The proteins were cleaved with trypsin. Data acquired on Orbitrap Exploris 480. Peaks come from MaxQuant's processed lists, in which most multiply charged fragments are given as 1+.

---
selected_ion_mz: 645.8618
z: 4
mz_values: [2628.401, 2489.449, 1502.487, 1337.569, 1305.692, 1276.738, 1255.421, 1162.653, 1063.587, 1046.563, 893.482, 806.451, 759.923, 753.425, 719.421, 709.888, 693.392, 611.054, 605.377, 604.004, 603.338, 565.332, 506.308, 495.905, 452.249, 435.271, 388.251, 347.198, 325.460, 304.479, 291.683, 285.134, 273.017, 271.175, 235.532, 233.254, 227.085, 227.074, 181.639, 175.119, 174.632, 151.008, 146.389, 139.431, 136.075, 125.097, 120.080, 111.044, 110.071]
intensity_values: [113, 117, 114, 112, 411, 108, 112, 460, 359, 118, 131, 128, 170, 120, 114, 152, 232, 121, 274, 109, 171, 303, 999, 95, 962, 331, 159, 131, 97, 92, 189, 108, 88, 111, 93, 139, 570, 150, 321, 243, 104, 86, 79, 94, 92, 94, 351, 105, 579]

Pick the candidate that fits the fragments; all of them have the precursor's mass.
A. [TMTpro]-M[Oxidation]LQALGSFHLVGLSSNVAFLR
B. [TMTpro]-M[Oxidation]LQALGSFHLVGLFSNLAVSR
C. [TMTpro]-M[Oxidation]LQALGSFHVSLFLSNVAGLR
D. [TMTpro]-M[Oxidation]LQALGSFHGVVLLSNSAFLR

A.

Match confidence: 99%
Peak identities: 110.071 H immonium, 120.080 F immonium, 175.119 y1, 271.175 y2-NH3, 285.134 FH internal, 435.271 y3, 452.249 b1, 506.308 y4, 565.332 b2, 605.377 y5, 693.392 b3, 709.888 b10++, 719.421 y6, 806.451 y7, 893.482 y8, 1046.563 y10-NH3, 1063.587 y10, 1162.653 y11, 1305.692 b9